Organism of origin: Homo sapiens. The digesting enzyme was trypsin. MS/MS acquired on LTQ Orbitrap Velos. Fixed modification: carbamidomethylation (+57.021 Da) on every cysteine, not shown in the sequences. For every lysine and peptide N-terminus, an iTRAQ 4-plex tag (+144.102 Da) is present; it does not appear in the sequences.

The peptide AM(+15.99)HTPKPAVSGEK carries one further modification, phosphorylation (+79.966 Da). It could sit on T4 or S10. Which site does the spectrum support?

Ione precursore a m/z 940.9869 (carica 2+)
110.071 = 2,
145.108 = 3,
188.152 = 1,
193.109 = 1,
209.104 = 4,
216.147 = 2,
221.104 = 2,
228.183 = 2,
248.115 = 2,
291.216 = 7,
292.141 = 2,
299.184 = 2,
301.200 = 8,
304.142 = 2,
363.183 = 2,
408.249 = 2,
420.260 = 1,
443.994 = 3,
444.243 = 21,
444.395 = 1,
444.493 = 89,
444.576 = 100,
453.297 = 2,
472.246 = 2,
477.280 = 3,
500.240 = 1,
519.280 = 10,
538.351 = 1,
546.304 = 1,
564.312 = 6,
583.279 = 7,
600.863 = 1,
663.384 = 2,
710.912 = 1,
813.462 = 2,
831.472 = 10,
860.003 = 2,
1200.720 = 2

Localization to T4 is in line with y4 at 564.312, y5 at 663.384 and y7 at 831.472; localization to S10 is not. The modification is assigned to T4: AM(+15.99)HT(+79.97)PKPAVSGEK.

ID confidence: 99%
Peak identities:
291.22  y1
420.26  y2
477.28  y3
564.31  y4
663.38  y5
831.47  y7
1200.72  y9
600.86  y9^2
216.15  b1
363.18  b2
500.24  b3
546.30  y4-H2O
813.46  y7-H2O
710.91  y11-H3PO4^2
299.18  b2-CH4SO
583.28  b4-H3PO4
188.15  a1
472.25  a3
110.07  imm(H)
145.11  tag ion